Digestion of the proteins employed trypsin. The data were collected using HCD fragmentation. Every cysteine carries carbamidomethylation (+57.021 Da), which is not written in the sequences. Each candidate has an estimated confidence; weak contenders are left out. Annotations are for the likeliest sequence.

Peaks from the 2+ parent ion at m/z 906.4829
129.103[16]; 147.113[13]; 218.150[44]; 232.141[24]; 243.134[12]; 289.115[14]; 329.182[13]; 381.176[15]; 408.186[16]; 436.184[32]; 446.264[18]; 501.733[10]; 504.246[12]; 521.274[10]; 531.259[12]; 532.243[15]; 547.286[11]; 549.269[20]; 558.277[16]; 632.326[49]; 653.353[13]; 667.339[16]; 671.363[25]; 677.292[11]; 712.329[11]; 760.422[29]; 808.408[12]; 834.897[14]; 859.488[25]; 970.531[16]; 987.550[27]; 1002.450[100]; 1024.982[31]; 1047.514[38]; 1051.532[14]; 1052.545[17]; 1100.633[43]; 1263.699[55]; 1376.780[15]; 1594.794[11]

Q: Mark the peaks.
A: 147.113 -> y1+ +K; 218.150 -> y2+ +A; 446.264 -> y4+ +VE; 632.326 -> y6+ +GE; 760.422 -> y7+ +K; 859.488 -> y8+ +V; 987.550 -> y9+ +Q; 1100.633 -> y10+ +L; 1263.699 -> y11+ +Y; 1376.780 -> y12+ +L; 289.115 -> b3+ +SSN; 436.184 -> b4+ +F; 549.269 -> b5+ +L; 712.329 -> b6+ +Y; 1052.545 -> b9+ +LQV; 129.103 -> y1-H2O+; 329.182 -> y3-H2O+; 558.277 -> y5-NH3+; 970.531 -> y9-NH3+; 531.259 -> b5-H2O+; 532.243 -> b5-NH3+; 408.186 -> a4+; 521.274 -> a5+

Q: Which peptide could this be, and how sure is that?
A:
- SSNFLYLQVKGEVEAK: high

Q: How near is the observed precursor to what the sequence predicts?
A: The error is +2.6 ppm, given a calculated m/z of 906.4805.

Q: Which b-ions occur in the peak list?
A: b3, b4, b5, b6 and b9.

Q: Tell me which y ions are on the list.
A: y1, y2, y4, y6, y7, y8, y9, y10, y11 and y12.